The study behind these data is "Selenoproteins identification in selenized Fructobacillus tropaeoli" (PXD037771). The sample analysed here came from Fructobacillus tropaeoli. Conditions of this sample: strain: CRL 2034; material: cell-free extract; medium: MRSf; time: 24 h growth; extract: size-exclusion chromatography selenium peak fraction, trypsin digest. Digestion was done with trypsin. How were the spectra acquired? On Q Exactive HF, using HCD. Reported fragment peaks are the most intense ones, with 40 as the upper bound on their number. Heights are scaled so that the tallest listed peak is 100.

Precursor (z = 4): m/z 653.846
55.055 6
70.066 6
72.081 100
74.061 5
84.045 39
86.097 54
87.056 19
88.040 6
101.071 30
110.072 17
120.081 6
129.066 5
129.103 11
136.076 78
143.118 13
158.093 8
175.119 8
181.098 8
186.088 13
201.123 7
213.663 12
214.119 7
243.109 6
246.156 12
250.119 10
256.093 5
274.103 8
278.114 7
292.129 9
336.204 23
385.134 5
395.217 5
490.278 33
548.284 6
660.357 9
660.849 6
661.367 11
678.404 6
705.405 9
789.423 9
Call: VVHPDLQVNYQGTDIDLSKPFAR
Match confidence: 90%
Explained intensity: 88%
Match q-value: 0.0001
Measured neutral mass: 2611.355 Da
Residues the ladder does not order: V1-H3, P4-D5, V8-Q11, G12-L17, S18-K19, P20-F21
Assignments: 70.066 = imm P | 72.081 = imm V | 74.061 = imm T | 84.045 = imm Q-NH3 | 86.097 = imm L/I | 87.056 = imm N | 88.040 = imm D | 101.071 = imm Q | 110.072 = imm H | 120.081 = imm F | 136.076 = imm Y | 158.093 = y1-NH3 | 175.119 = y1 | 186.088 = int. QG | 201.123 = int. LS | 214.119 = int. VN | 246.156 = y2 | 250.119 = int. NY-CO | 256.093 = int. GTD-H2O | 274.103 = int. GTD | 278.114 = int. NY | 292.129 = int. YQ | 336.204 = b3 | 395.217 = b7++ | 490.278 = y4 | 548.284 = b5 | 660.357 = y12++ | 661.367 = b6 | 705.405 = y6 | 789.423 = b7